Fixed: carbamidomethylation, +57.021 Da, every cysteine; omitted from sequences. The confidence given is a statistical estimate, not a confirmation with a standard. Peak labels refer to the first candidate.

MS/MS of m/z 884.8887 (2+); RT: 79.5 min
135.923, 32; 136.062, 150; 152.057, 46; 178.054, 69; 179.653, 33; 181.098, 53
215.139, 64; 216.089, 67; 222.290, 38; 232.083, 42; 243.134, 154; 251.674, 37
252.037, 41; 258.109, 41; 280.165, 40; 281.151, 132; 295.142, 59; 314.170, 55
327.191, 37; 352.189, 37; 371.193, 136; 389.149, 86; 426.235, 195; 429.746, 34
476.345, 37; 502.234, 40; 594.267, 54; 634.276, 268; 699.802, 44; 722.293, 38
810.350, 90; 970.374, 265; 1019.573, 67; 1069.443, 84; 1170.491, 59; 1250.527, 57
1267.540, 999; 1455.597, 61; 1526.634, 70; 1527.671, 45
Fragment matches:
a2: 215.139
b2: 243.134
internal EAG: 258.109
b3: 314.170
b4: 371.193
internal EAGM: 389.149
b5: 502.234
y5: 594.267
y11++: 634.276
y12++: 699.802
y7: 810.350
y8: 970.374
y9: 1069.443
y10: 1170.491
y11-NH3: 1250.527
y11: 1267.540
y13: 1455.597
y14: 1526.634
Call: IEAGMPTVCSETCTGR
Reliability: 99%
Formula: C69H117N21O27S3
Monoisotopic mass: 1767.7590 Da
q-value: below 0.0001
Precursor neutral mass: 1767.763 Da

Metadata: Biological source: Staphylococcus aureus. Cytoplasmic protein extracts from cells grown 6 h, trypsin digestion, label-free spectral count nanoLC-MS/MS (TripleTOF 5600 or Q Exactive), in triplicate. Sample details: material: cytoplasmic proteins; method: label-free nanoLC-MS/MS. Enzyme: trypsin.